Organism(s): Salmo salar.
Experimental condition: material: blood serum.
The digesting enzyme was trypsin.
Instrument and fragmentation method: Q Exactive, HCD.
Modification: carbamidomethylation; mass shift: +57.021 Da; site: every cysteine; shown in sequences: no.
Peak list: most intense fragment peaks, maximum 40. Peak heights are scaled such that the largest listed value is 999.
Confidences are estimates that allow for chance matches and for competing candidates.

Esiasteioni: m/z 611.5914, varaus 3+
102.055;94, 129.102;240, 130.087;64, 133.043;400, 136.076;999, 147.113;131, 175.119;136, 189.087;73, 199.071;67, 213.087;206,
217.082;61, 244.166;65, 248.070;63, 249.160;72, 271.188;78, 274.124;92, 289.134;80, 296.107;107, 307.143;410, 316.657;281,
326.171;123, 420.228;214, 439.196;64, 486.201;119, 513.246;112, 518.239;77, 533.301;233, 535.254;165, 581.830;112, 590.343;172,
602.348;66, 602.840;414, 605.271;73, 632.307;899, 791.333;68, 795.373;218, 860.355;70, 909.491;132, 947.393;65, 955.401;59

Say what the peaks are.
147.11 y1 +K; 307.14 y2 +C; 420.23 y3 +L; 535.25 y4 +D; 632.31 y5 +P; 316.66 y5++; 795.37 y6 +Y; 955.40 y7 +C; 289.13 b2 +KC; 518.24 b4 +QT; 605.27 b5 +S; 791.33 b7 +EG; 129.10 y1-H2O; 130.09 y1-NH3; 860.36 b8-H2O; 189.09 int TS; 199.07 int SE-H2O; 213.09 int PD; 217.08 int SE; 248.07 int SC; 274.12 int LC; 326.17 int PDL; 486.20 int PDLC; 102.06 Imm-E; 133.04 Imm-C(cam); 136.08 Imm-Y

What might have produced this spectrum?
KCQTSEGSCYPDLCK 99%

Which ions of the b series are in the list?
b2, b4, b5 and b7.

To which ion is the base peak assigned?
The ion at m/z 136.076 is Imm-Y, corresponding to the immonium ion of tyrosine.

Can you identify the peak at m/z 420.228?
Ion: y3. m/z: 420.228. Corresponds to the last 3 residues (LCK), charge 1+.